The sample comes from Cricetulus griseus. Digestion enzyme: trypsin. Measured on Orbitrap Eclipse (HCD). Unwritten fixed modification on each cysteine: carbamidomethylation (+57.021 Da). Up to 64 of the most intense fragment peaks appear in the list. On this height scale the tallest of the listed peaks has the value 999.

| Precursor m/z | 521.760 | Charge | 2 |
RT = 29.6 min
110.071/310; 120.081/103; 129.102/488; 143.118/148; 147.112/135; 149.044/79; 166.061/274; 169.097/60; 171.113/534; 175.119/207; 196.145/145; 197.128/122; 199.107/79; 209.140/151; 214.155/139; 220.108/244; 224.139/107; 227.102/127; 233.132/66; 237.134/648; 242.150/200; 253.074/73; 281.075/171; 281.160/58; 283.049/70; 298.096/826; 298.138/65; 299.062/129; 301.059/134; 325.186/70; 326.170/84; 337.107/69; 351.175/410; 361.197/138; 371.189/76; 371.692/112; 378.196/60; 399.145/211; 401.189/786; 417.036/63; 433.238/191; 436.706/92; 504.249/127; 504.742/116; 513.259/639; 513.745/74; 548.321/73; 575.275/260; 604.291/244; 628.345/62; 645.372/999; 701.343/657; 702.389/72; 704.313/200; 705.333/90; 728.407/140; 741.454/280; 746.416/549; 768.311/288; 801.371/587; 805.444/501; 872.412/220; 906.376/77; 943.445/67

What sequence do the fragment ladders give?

The precursor is at m/z 521.760, its charge is 2+, and its neutral mass is 1041.505 Da.

From the C-terminus, the y series, with water plus one proton (19.018) as its origin:
y1 175.119: +156.101 = R
y ion 575.275: +400.156 = an unresolved gap
y ion 704.313: +129.038 = E
y ion 801.371: +97.058 = P
y ion 872.412: +71.041 = A
y ion 943.445: +71.033 = A
MH+ - last y ion: 99.07 = V

b ladder, starting at 1.007 for a proton, read from the N-terminus:
b2 171.113: +170.106 = a gap that fits A + V, or G + L/I (order open)
b3 242.150: +71.037 = A

These steps get as far as VAAPE{400.156}R, leaving the gaps open.

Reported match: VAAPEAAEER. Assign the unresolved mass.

AAEE weighs 400.159, for the gap of 400.156.
Whole peptide: calculated 1041.509 Da, measured 1041.505.

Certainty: secure
Peak labels: [(175.12, "y1 +R"), (575.28, "y5"), (704.31, "y6 +E"), (801.37, "y7 +P"), (401.19, "y7²⁺"), (872.41, "y8 +A"), (436.71, "y8²⁺"), (943.45, "y9 +A"), (171.11, "b2 +VA"), (242.15, "b3 +A"), (224.14, "b3-H2O"), (143.12, "a2"), (214.16, "a3"), (298.14, "internal APE")]